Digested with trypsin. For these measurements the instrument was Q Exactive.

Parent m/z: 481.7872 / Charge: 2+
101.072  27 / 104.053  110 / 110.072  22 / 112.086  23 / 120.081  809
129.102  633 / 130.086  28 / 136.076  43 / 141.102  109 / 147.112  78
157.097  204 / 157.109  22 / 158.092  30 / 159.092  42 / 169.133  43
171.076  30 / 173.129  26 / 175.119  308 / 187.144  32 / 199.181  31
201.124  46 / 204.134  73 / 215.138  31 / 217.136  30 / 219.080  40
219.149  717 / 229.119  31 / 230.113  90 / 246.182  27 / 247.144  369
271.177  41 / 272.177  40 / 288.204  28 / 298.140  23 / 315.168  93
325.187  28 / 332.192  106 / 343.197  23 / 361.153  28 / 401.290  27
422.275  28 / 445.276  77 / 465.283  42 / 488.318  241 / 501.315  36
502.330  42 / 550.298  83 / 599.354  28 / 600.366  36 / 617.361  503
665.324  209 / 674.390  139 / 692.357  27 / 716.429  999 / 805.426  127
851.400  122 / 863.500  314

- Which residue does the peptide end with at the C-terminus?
  R = arginine.

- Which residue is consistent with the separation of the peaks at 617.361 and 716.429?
  The gap is 99.068, which matches valine (V), residue mass 99.068.

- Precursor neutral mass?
  (m/z − 1.00728) × 2 = 961.560 Da.

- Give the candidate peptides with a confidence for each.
  1. VFVESILR 99%

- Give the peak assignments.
  112.086 immonium R-NH3, 120.081 immonium F, 157.109 y1-H2O, 158.092 y1-NH3, 173.129 internal SI-CO, 175.119 y1, 201.124 internal SI, 219.149 a2, 229.119 internal VE, 247.144 b2, 271.177 y2-NH3, 288.204 y2, 401.290 y3, 488.318 y4, 599.354 y5-H2O, 617.361 y5, 716.429 y6, 863.500 y7

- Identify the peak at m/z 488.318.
  m/z 488.318: y4, the last 4 residues (SILR), charge 1+.

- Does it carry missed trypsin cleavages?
  Zero missed sites.

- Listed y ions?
  y1, y2, y3, y4, y5, y6 and y7.